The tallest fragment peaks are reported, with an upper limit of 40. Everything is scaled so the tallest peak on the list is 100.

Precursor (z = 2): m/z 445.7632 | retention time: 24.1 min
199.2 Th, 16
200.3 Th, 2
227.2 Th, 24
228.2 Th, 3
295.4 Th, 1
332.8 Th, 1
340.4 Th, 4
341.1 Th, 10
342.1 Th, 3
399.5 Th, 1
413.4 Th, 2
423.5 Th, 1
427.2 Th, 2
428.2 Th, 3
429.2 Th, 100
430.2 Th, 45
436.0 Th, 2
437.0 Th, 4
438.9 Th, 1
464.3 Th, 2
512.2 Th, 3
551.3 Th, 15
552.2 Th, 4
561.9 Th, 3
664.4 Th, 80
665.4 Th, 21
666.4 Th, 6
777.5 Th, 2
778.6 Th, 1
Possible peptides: {"LITTLSDK": "80%"}
Observed mass: 889.512 Da
Labelled peaks:
mz,ion
664.4,y6
227.2,b2
429.2,b4
199.2,a2
437.0,p-H2O²⁺
665.4,y6 isotope

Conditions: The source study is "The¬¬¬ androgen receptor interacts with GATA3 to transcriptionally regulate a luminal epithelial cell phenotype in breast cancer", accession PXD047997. Species of origin: Homo sapiens. The sample: material: breast cancer cell line chromatin; extract: chromatin immunoprecipitation (RIME). For digestion, trypsin was used. Setup: LTQ Orbitrap Velos, CID. Low-resolution MS/MS; allow 0.5 m/z on fragment masses.